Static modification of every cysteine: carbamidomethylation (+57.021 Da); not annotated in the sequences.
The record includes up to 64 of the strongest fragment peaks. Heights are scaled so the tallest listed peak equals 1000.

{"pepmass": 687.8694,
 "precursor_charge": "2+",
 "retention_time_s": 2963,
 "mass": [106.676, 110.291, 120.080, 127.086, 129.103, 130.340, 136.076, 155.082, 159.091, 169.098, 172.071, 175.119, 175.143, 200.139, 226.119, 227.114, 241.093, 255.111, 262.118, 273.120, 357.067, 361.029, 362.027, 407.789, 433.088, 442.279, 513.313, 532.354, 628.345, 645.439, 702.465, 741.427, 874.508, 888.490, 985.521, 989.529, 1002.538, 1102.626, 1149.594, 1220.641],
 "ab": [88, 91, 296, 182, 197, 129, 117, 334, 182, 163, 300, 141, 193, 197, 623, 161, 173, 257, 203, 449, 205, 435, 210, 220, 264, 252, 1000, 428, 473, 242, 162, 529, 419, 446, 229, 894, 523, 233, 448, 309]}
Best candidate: GPAFNFLDAPAVR
How sure: fairly high, 90%
Lower-ranked matches: -
Elemental formula: C64H95N17O17
Monoisotopic mass: 1373.7092 Da
Backbone bonds with an ion: 9 of 12
From protein: Pyruvate dehydrogenase E1 component subunit beta, mitochondrial (PDHB, P11177)
Species: Homo sapiens
Cleavage: one end was not made by the enzyme
Order not shown by the fragments: G1-P2, P10-V12
Annotated peaks:
120.080: immonium F
127.086: a2
155.082: b2
169.098: internal PA
175.119: y1
226.119: b3
262.118: internal FN
442.279: y4
513.313: y5
628.345: y6
741.427: y7
888.490: y8
985.521: y9-NH3
1002.538: y9
1149.594: y10
1220.641: y11

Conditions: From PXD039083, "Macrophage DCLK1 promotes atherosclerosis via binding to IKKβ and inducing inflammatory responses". Sample from Homo sapiens. Experimental condition: strain: HEK293T; material: cell lysate immunoprecipitate; genotype: Flag-DCLK1 overexpression; extract: co-immunoprecipitation. The protein sample was treated with trypsin for digestion. The mass spectrometer used was Q Exactive Plus, with HCD as the fragmentation method.